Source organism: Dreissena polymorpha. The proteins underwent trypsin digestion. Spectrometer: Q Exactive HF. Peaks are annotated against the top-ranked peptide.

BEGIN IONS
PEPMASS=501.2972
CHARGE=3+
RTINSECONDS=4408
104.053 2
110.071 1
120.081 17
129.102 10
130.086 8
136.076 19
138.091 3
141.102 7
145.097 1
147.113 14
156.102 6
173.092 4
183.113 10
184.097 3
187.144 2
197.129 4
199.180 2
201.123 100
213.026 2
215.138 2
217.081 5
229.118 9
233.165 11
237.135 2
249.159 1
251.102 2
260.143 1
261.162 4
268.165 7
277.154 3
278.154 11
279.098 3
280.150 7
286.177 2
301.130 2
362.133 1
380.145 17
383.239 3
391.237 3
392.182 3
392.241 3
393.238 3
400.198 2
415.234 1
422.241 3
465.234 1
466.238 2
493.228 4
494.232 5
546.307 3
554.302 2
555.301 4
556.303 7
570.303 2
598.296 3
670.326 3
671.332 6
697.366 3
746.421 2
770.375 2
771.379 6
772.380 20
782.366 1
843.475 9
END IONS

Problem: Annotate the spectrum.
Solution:
y1	147.113
y3	383.239
y4	546.307
y6	746.421
y7	843.475
y7(2+)	422.241
b2	261.162
y1-H2O	129.102
y1-NH3	130.086
y10-NH3(2+)	556.303
a2	233.165
internal-ITA-H2O	268.165
internal-ITA	286.177
internal-YHV	400.198
internal-PSIYH	598.296
internal-PSIYHV	697.366
imm H	110.071
imm F	120.081
imm Y	136.076

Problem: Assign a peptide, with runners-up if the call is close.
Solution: FLITALPSIYHVK - 99%

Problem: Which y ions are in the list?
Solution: y1, y3, y4, y6 and y7.

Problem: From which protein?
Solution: Thioredoxin domain-containing protein (DPMN_071794, A0A9D4BW16), residues 91 to 103.

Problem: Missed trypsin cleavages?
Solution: No.